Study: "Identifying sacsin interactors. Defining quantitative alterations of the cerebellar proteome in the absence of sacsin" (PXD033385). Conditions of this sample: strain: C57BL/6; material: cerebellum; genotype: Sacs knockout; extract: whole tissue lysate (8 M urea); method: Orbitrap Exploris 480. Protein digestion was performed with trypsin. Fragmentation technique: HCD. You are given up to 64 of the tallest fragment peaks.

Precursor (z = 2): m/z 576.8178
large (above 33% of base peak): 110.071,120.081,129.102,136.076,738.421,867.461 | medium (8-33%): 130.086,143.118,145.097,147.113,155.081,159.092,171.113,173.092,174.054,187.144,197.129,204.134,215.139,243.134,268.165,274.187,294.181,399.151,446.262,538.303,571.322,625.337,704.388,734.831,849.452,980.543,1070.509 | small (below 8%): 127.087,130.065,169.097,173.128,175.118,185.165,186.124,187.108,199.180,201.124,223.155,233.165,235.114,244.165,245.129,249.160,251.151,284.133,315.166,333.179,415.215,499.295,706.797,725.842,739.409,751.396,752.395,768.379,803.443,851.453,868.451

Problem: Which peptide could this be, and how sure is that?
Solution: ATLEISPFFK (99%)

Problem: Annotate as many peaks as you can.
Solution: y1 +K at 147.113; y2 +F at 294.181; y4 +PF at 538.303; y5 +S at 625.337; y6 +I at 738.421; y7 +E at 867.461; y8 +L at 980.543; b2 +AT at 173.092; b4 +LE at 415.215; y1-H2O at 129.102; y1-NH3 at 130.086; y7-H2O at 849.452; b2-H2O at 155.081; b3-H2O at 268.165; a2 at 145.097; int(IS-CO) at 173.128; int(TL-CO) at 187.144; int(TL-H2O) at 197.129; int(IS) at 201.124; int(TL) at 215.139; int(LE) at 243.134; int(PF) at 245.129; Imm-F at 120.081